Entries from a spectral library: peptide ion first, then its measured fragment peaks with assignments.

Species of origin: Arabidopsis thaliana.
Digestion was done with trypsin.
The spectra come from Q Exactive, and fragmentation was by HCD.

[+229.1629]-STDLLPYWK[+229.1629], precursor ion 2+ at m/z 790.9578
110.071  4,
120.081  6,
136.075  6 [immonium Y],
155.082  3,
159.091  8 [immonium W],
173.148  4,
175.118  5,
176.160  5,
188.160  5,
226.720  35,
229.118  3 [int(DL)],
230.169  75 [tag ion],
233.126  3 [int(PY-CO)],
248.180  34,
251.003  3,
261.124  4 [int(PY)],
266.704  3,
289.205  6 [a1],
301.247  3,
315.258  4,
317.203  11 [b1],
376.273  36 [y1],
390.259  4,
418.247  6 [b2],
447.200  4 [int(PYW)],
461.294  4,
533.274  100 [b3],
562.353  25 [y2],
618.361  8 [a4],
628.354  4 [b4-H2O],
645.356  3,
646.357  60 [b4],
665.347  9,
725.417  10 [y3],
726.411  5 [y3 iso1],
731.448  14 [a5],
741.424  4 [b5-H2O],
759.439  56 [b5],
782.437  4 [p-NH3++],
822.467  88 [y4],
856.496  3 [b6],
935.548  9 [y5],
1019.563  6 [b7],
1048.638  6 [y6],
1177.645  4,
1351.748  4,
1352.750  4,
1423.792  13,
1424.788  13,
1426.793  9,
1427.768  5
P(correct): 99%